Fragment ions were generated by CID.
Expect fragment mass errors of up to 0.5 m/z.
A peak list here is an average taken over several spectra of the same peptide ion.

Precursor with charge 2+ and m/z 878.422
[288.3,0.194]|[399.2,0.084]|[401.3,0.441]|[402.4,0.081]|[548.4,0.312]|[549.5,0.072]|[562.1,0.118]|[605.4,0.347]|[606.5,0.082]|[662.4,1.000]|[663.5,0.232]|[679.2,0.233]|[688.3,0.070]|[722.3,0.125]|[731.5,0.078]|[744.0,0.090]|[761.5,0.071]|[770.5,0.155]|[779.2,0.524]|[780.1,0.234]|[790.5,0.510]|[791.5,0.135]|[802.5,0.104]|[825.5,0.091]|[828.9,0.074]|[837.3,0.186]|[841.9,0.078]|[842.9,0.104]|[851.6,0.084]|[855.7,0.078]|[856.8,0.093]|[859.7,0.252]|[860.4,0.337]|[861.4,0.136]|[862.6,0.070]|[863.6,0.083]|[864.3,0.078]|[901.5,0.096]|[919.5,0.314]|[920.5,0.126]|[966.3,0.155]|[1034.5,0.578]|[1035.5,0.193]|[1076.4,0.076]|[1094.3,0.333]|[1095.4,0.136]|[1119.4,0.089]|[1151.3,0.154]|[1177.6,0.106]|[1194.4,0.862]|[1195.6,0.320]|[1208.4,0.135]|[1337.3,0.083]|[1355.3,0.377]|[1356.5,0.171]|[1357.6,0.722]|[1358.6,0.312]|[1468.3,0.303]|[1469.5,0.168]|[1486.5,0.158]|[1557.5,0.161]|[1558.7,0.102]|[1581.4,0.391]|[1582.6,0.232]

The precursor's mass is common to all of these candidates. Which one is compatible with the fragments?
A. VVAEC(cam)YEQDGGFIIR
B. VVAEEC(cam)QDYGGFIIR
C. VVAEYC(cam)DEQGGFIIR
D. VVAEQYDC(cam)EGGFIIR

Option C: VVAEYC(cam)DEQGGFIIR. The number of matched b and y ions is 22 for A, 21 for B, 27 for C and 20 for D.

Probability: 0.99
Identified fragments: 662.4 y_6; 1194.4 y_10; 1357.6 y_11; 1034.5 y_9; 779.2 y_13++; 790.5 y_7; 401.3 y_3; 1355.3 b_12; 605.4 y_5; 1094.3 b_9; 1195.6 y_10 isotope; 919.5 y_8; 548.4 y_4; 1358.6 y_11 isotope; 679.2 y_11++; 663.5 y_6 isotope; 288.3 y_2; 1035.5 y_9 isotope; 837.3 b_7; 1356.5 b_12 isotope; 1557.5 y_13; 1486.5 y_12; 770.5 y_13-H2O++; 966.3 b_8; 1151.3 b_10; 1095.4 b_9 isotope; 1208.4 b_11; 791.5 y_7 isotope; 920.5 y_8 isotope; 722.3 b_6; 562.1 b_5; 1177.6 y_10-NH3; 1558.7 y_13 isotope; 901.5 y_8-H2O; 744.0 y_12++; 399.2 b_4; 606.5 y_5 isotope; 402.4 y_3 isotope; 1076.4 b_9-H2O; 828.9 y_14++; 549.5 y_4 isotope